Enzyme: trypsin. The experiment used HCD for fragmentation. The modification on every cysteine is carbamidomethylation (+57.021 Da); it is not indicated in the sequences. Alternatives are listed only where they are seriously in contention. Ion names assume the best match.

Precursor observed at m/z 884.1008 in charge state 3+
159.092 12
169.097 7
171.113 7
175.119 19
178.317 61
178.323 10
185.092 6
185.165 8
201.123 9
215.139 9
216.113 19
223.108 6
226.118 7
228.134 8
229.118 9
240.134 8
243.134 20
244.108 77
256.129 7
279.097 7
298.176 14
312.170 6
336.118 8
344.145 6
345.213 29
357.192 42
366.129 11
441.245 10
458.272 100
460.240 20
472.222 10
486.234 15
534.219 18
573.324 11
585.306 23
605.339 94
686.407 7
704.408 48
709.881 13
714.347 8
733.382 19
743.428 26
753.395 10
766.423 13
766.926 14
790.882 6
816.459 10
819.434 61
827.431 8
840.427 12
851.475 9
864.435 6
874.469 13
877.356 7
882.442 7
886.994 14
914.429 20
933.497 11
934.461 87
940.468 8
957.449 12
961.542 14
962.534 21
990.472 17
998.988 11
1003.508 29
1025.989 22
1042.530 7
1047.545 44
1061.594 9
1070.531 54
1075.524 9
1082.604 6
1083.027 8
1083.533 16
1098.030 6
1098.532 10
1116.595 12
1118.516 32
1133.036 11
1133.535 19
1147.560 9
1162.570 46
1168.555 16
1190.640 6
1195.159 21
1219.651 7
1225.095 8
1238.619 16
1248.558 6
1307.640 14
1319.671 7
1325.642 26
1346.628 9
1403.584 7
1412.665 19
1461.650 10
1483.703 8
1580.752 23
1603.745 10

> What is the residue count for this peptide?
Length: 23 residues.

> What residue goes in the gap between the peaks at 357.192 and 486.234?
The distance between the peaks is 129.042, which fits the residue mass of glutamate (E), 129.043.

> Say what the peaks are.
175.119 → y1+
458.272 → y4+
605.339 → y5+
704.408 → y6+
819.434 → y7+
934.461 → y8+
1047.545 → y9+
1162.570 → y10+
1412.665 → y12+
1483.703 → y13+
1580.752 → y14+
790.882 → y14++
1083.027 → y19++
1147.560 → y20++
244.108 → b2+
357.192 → b3+
486.234 → b4+
957.449 → b8+
1070.531 → b9+
1238.619 → b11+
1325.642 → b12+
1603.745 → b14+
441.245 → y4-NH3+
1025.989 → y18-NH3++
1307.640 → b12-H2O+
216.113 → a2+
169.097 → int. PA
185.092 → int. PS
201.123 → int. DL-CO
215.139 → int. LE-CO
229.118 → int. DL
243.134 → int. LE
256.129 → int. PAS
279.097 → int. YD
344.145 → int. DLD
366.129 → int. SYD
472.222 → int. PMKD
534.219 → int. PASYD
585.306 → int. PMKDL
159.092 → Imm-W
1083.533 → y19++ 13C

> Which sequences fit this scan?
GWLEPMKDLPASYDLDDVFPSVR 99%
Probably mixed in: GNYGYNAATGVYGDMIEMGILDPTK (3+, m/z 884.08): y3+ 345.213, y4+ 460.240, y5+ 573.324, y6+ 686.407, y7+ 743.428, y8+ 874.469, y9+ 1003.508, y10+ 1116.595, b14+ 1403.584